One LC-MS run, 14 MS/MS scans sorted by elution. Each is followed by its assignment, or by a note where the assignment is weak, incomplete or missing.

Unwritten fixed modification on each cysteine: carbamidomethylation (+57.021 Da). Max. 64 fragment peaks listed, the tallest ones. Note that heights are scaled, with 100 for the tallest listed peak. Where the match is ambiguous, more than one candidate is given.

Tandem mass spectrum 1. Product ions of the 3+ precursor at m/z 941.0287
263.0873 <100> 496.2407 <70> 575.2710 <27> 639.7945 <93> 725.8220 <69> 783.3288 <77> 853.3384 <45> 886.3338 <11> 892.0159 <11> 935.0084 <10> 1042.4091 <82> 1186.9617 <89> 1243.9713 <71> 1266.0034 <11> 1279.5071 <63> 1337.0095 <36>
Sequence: RERPEHADSAEGDDSNDSDSSDNADE via the M+1 peak
Estimated probability: 0.90
Elemental formula: C105H158N36O56; Bond coverage: 10 of 25; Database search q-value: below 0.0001; Protein match: Small ribosomal subunit protein bS6 (rpsF, Q88DE8); Precursor neutral mass: 2820.064 Da (M+1 peak)
Ion assignments:
263.09	y2
496.24	b8++
575.27	b10++
639.79	b11++
725.82	b13++
783.33	b14++
935.01	parent-NH3+++
1042.41	b19++
1186.96	b22++
1243.97	b23++
1279.51	b24++
1337.01	b25++

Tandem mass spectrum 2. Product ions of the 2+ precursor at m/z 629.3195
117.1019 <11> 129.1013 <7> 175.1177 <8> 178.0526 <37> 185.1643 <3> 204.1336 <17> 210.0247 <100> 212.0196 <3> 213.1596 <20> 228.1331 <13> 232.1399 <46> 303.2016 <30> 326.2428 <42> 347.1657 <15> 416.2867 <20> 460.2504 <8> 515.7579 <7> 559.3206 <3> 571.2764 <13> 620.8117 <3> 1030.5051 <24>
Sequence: VQGYNHVLN(+0.98)GR
Estimated probability: 0.99
Elemental formula: C54H84N18O17; Error: -1.4 ppm; Bond coverage: 6 of 10; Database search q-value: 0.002; Protein match: N-formylglutamate deformylase (hutG, Q88D00); Precursor neutral mass: 1256.624 Da
Ion assignments:
175.12	y1
228.13	b2
232.14	y2
347.17	y3
460.25	y4
515.76	y9++
559.32	y5
571.28	y10-NH3++
620.81	parent-NH3++
1030.51	y9

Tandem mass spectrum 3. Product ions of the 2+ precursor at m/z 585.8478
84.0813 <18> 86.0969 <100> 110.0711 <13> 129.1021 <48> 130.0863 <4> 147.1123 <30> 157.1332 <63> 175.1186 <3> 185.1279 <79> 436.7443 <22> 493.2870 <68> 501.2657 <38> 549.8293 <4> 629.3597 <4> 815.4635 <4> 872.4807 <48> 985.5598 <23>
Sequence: ALLGSVKPAADK via the M+1 peak
Estimated probability: 0.99
Elemental formula: C52H92N14O16; Bond coverage: 7 of 11; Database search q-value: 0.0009; Protein match: N-succinyl-L,L-diaminopimelate aminotransferase alternative (dapC, Q88MI3); Precursor neutral mass: 1169.681 Da (M+1 peak)
Ion assignments:
84.08	Imm-K-NH3
86.10	Imm-L/I
129.10	y1-H2O
130.09	y1-NH3
147.11	y1
157.13	a2
185.13	b2
436.74	y9++
493.29	y10++
501.27	y5
549.83	y11++
629.36	y6
815.46	y8
872.48	y9
985.56	y10

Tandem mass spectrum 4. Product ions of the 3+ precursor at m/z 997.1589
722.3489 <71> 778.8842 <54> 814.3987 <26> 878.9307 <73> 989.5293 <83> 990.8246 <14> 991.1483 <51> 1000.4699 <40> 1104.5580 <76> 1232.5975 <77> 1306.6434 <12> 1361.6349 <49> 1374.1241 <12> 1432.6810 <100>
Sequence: KLTQSYQDVQDHLAEGAN(+0.98)SLALDDVTR via the M+1 peak
Estimated probability: 0.90
Elemental formula: C126H202N36O48; Bond coverage: 8 of 26; Protein match: Z-ring associated protein G (PP_1309, Q88NA3); Precursor neutral mass: 2988.455 Da (M+1 peak)
Ion assignments:
722.35	b12++
778.88	b13++
814.40	b14++
878.93	b15++
989.53	y9
990.82	parent-H2O+++
991.15	parent-NH3+++
1000.47	b18++
1104.56	y10
1232.60	y12
1306.64	b11
1361.63	y13
1374.12	y25++
1432.68	y14

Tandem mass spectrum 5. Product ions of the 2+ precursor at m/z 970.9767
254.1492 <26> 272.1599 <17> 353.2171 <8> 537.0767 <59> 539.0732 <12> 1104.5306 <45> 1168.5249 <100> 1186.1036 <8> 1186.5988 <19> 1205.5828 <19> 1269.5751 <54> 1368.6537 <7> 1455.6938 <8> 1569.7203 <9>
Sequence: GITVNSVTPGFIDTDM(+15.99)TR via the M+1 peak
Estimated probability: 0.90
Elemental formula: C82H134N22O30S; Bond coverage: 6 of 17; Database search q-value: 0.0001; Protein match: 3-oxoacyl-[acyl-carrier-protein] reductase (fabG, Q88LL6); Precursor neutral mass: 1939.939 Da (M+1 peak)
Ion assignments:
254.15	b3-H2O
272.16	b3
353.22	b4-H2O
1104.53	y10-CH4SO
1168.52	y10
1205.58	y11-CH4SO
1269.58	y11
1368.65	y12
1455.69	y13
1569.72	y14

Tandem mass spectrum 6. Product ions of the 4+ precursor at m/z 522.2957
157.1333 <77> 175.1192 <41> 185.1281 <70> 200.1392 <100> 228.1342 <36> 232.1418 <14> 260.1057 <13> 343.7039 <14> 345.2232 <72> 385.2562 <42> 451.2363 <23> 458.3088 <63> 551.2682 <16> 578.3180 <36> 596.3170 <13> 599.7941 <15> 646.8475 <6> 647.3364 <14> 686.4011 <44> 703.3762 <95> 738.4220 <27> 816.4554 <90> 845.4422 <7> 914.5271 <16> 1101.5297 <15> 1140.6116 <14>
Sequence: AIIPANINHPEVEPMIIGR via the M+2 peak
Estimated probability: 0.90
Elemental formula: C93H154N26O26S; Bond coverage: 10 of 18; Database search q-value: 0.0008; Protein match: Phosphomethylpyrimidine synthase (thiC, Q88DA5); Precursor neutral mass: 2085.154 Da (M+2 peak)
Ion assignments:
157.13	a2
175.12	y1
185.13	b2
200.14	internal NI-CO
228.13	internal NI
232.14	y2
343.70	y6++
345.22	y3
458.31	y4
596.32	y16+++
686.40	y6
845.44	y15++
914.53	y8
1140.61	y10

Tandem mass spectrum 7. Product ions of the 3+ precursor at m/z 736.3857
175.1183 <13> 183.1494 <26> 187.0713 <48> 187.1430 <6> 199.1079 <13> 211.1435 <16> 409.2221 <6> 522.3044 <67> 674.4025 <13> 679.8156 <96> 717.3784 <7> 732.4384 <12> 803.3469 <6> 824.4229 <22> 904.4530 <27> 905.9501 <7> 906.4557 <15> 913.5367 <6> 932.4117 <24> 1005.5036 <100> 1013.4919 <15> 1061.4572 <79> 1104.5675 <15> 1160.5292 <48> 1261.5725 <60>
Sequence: HTAVIPIAGDQVTN(+0.98)DIAMALR
Estimated probability: 0.85
Also possible: another sequence or form (prob. 0.15)
Elemental formula: C95H159N27O31S; Error: -2.9 ppm; Bond coverage: 8 of 20; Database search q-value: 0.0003; Protein match: Cell division protein FtsA (ftsA, Q88N72); Precursor neutral mass: 2206.135 Da
Ion assignments:
175.12	y1
409.22	b4
522.30	b5
674.40	y6
732.44	b7
904.45	y8
1005.50	y9
1104.57	y10

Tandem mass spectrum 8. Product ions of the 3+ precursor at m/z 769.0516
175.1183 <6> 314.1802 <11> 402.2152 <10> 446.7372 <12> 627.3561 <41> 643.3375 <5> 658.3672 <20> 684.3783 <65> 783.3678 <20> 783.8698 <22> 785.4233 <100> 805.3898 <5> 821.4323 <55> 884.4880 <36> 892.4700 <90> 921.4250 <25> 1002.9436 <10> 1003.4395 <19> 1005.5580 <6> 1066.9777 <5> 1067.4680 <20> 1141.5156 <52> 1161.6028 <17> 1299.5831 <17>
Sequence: RIMVGTYALSAGYYDAYYVK via the M+1 peak
Estimated probability: 0.90
Elemental formula: C108H158N24O30S; Bond coverage: 7 of 19; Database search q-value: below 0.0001; Protein match: Glutamyl-tRNA(Gln) amidotransferase subunit A (gatA, Q88PB9); Precursor neutral mass: 2304.133 Da (M+1 peak)
Ion assignments:
402.22	b7-H2O++
446.74	b8++
643.34	y5
658.37	b6
821.43	b7
892.47	b8
921.43	y7
1005.56	b9
1067.47	y8-NH3
1141.52	y9
1299.58	y11

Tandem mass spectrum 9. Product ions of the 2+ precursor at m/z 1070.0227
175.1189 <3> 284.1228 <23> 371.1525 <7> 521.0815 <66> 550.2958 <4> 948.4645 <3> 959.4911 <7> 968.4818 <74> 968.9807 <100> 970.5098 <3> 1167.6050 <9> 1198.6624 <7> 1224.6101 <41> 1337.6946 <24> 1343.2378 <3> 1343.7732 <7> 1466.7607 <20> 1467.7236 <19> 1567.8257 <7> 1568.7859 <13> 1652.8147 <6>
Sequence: MAPGESVELGGYHFLFQGAK via the M+1 peak
Estimated probability: 0.90
Elemental formula: C98H144N24O28S; Bond coverage: 6 of 19; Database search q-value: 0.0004; Protein match: Holocytochrome c synthetase (ccmF, Q88EY0); Precursor neutral mass: 2138.031 Da (M+1 peak)
Ion assignments:
284.12	internal PGE
371.15	internal PGES
550.30	y5
968.48	y18++
968.98	y18++ M+1
1167.61	y10
1224.61	y11
1337.69	y12
1652.81	y15

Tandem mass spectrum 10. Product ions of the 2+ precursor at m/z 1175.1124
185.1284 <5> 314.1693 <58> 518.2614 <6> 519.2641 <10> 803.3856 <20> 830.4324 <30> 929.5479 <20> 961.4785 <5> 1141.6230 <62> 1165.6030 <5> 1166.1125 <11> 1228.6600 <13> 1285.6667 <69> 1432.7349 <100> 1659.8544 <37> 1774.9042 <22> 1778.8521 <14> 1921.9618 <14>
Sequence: LAEIFDGGIFGSPDAKEEIIAR via the M+1 peak
Estimated probability: 0.99
Elemental formula: C106H166N26O34; Bond coverage: 11 of 21; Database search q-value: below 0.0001; Protein match: phosphoglycolate phosphatase (PP_1789, Q88LY7); Precursor neutral mass: 2348.210 Da (M+1 peak)
Ion assignments:
185.13	b2
314.17	b3
803.39	b8
830.43	y16++
929.55	y8
961.48	y18++
1141.62	y10
1165.60	parent-H2O++
1166.11	parent-NH3++
1228.66	y11
1285.67	y12
1432.73	y13
1659.85	y16
1774.90	y17
1921.96	y18

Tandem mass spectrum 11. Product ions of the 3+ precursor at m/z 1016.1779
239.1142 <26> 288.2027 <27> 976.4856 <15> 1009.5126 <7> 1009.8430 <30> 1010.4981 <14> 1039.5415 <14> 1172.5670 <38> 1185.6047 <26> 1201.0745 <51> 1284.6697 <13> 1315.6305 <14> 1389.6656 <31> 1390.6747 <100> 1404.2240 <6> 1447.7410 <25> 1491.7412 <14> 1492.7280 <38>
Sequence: HTSFSAVFVSPEIDDKVEIEINPSDLR via the M+2 peak
Estimated probability: 0.60
Also possible: another sequence or form (prob. 0.40)
Precursor neutral mass: 3045.512 Da (M+2 peak)
Ion assignments:
239.11	b2
288.20	y2
976.49	b9
1009.51	parent-H2O+++
1009.84	parent-NH3+++
1039.54	y9-NH3
1172.57	b21++
1185.60	y10
1284.67	y11

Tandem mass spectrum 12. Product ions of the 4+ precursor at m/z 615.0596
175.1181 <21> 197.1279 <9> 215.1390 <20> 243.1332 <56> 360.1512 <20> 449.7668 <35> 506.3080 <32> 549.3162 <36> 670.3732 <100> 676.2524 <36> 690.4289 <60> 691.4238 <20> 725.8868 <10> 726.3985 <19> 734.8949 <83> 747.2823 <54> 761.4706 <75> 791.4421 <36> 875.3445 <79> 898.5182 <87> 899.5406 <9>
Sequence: ACHGSYAQLELEAQHAALAFLR via the M+1 peak
Estimated probability: 0.99
Elemental formula: C108H166N32O32S; Bond coverage: 11 of 21; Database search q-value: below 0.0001; Protein match: Class 3 aminotransferase (PP_4154, Q88FE3); Precursor neutral mass: 2456.209 Da (M+1 peak)
Ion assignments:
175.12	y1
215.14	internal LE-CO
243.13	internal LE
449.77	y8++
506.31	y4
549.32	y10++
670.37	y12++
676.25	b6
690.43	y6
725.89	y13-H2O++
726.40	y13-NH3++
734.89	y13++
747.28	b7
761.47	y7
791.44	y14++
875.34	b8
898.52	y8

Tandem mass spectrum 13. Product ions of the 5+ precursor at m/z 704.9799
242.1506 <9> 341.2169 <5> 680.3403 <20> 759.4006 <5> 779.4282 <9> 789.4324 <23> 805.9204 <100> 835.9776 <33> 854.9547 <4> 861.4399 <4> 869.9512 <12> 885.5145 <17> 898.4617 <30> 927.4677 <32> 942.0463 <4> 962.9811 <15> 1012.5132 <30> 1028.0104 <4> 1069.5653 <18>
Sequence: IVLSAGAGTEGLLQALGLDQPAMQTRPLHMVMAK via the M+3 peak
Estimated probability: 0.60
Also possible: another sequence or form (prob. 0.40)
Precursor neutral mass: 3519.863 Da (M+3 peak)
Ion assignments:
242.15	internal LQ
805.92	y14++
861.44	y15-NH3++
869.95	y15++
927.47	y16++
1012.51	y18++

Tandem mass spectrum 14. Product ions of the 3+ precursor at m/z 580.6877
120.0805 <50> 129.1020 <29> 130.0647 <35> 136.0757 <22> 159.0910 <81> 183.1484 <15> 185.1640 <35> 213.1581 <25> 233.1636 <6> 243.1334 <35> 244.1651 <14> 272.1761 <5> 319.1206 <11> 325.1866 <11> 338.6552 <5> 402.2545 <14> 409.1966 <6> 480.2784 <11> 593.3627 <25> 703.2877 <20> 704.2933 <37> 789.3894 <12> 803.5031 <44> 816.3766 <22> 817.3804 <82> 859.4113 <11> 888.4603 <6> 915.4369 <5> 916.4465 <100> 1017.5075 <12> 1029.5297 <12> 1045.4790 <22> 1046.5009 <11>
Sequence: NPILVTALNPIIGYLK via the M+1 peak
Estimated probability: 0.90
Elemental formula: C83H139N19O21; Bond coverage: 4 of 15; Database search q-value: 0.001; Protein match: Fumarate hydratase class II (fumC-I, Q88PA6); Precursor neutral mass: 1739.041 Da (M+1 peak)
Ion assignments:
129.10	y1-H2O
136.08	Imm-Y
325.19	b3
402.25	y7++
480.28	y4
593.36	y5
803.50	y7

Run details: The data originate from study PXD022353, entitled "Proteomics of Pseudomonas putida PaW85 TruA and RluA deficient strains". This sample is of Pseudomonas putida KT2440 origin. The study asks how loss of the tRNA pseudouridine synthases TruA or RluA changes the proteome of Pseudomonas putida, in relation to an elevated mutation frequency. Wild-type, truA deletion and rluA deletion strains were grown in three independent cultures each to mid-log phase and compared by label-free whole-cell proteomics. Sample details: strain: PaW85 (KT2440 isogenic); material: whole cells; genotype: wild type; medium: M9 glucose + casamino acids; time: mid-log phase. The proteins underwent trypsin digestion. Measurements were performed with LTQ Orbitrap XL as the instrument.